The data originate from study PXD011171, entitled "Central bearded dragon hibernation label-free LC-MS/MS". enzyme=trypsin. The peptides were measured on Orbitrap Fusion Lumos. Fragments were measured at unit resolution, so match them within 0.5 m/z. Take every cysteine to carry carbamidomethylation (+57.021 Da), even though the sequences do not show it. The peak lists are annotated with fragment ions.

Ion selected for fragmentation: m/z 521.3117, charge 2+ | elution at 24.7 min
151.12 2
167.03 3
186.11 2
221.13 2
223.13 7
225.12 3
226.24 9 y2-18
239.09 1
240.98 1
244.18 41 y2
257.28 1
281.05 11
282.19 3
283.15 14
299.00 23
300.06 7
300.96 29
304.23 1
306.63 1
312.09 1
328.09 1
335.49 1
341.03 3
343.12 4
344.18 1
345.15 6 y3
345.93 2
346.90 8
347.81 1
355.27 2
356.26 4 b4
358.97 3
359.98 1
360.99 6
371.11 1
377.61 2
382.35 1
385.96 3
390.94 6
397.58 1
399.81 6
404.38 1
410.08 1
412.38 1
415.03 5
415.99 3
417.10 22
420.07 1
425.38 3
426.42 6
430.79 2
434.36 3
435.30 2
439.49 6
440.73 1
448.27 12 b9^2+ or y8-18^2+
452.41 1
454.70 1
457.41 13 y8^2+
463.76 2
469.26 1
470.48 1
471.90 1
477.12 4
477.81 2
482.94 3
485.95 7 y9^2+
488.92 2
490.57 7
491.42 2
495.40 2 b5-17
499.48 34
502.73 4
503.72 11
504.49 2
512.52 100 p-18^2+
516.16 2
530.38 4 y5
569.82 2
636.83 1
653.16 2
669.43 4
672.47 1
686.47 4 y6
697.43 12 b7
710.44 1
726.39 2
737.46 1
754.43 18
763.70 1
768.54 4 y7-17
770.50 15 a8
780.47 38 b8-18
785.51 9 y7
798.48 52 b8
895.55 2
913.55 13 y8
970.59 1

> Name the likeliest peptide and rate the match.
AGKVRGQTPK (0.99)